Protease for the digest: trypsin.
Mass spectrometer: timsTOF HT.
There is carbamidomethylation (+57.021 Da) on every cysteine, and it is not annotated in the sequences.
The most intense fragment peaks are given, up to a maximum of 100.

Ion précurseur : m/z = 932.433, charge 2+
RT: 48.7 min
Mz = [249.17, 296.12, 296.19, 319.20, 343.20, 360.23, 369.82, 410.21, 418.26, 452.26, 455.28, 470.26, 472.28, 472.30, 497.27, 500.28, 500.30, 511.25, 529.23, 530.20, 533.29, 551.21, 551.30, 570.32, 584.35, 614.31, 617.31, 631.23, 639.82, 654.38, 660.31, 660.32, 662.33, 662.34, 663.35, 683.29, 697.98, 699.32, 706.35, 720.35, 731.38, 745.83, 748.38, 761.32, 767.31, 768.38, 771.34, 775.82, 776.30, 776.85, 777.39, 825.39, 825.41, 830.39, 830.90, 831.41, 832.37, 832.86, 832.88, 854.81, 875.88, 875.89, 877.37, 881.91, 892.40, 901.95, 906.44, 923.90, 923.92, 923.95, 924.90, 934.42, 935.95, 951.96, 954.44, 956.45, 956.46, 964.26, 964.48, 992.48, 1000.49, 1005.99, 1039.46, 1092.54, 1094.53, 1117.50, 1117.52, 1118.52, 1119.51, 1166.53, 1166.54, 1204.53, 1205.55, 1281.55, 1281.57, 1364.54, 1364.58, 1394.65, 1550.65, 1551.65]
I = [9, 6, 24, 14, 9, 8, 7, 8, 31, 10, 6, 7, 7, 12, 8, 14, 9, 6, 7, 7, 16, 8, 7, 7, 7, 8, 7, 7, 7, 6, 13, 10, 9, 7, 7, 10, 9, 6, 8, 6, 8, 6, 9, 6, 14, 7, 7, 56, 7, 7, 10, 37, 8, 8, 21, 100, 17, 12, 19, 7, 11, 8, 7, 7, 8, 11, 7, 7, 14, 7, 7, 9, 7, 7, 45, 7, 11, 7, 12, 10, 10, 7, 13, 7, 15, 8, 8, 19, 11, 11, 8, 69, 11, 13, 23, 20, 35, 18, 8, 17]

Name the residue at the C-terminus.
Lysine (K).

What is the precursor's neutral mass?
1862.851 Da = 2 × (m/z − 1.00728).

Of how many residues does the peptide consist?
15 residues in total.

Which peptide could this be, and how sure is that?
ISIWCSYEYEDVATK
Match confidence: 99%

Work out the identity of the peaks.
y10 = 1204.53; y12^2 = 775.82; y8 = 954.44; y7 = 825.39; y11 = 1364.58; y4 = 418.26; b3-18 = 296.19; y13^2+i = 832.88; y13^2 = 832.37; y5 = 533.29; y12-17^2 = 767.31; prec-17^2 = 923.92; y3 = 319.20; b4 = 500.28; b8 = 1039.46; y14^2 = 875.88; b5 = 660.32; y9 = 1117.50; y12 = 1550.65; b7-18 = 892.40; y6 = 662.34

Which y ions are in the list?
y3, y4, y5, y6, y7, y8, y9, y10, y11, y12, y13 and y14.

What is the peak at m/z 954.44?
At m/z 954.44 the ion is y8, which denotes the last 8 residues (EYEDVATK), charge 1+.